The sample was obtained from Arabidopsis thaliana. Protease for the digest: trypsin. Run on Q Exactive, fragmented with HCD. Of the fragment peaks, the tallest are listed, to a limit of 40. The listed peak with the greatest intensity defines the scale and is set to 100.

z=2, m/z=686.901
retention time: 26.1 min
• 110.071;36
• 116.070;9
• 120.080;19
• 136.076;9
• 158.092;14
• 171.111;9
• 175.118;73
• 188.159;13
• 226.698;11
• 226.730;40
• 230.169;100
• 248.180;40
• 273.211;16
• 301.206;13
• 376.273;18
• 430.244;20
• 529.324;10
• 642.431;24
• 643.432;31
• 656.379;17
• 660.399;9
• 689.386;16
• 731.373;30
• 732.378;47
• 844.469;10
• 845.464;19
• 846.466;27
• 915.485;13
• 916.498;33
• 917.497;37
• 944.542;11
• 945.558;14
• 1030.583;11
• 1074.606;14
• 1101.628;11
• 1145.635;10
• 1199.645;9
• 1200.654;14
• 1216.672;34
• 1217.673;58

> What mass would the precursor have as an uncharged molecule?
1371.787 Da; that is (m/z − 1.00728) times 2.

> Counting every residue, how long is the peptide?
It has 11 residues.

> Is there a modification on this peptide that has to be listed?
Yes: a TMT 6/10/11-plex tag on the N-terminus.

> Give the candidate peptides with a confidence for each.
[TMT6plex]-AEVSDIAIAVR (very strong)

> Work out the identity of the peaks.
158.092: y1-NH3
175.118: y1
230.169: tag ion
273.211: a1
301.206: b1
430.244: b2
529.324: b3
642.431: y6
731.373: b5
844.469: b6
915.485: b7

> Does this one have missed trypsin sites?
Count: 0.

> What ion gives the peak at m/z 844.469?
The peak at m/z 844.469 comes from b6, that is, the first 6 residues (AEVSDI), charge 1+.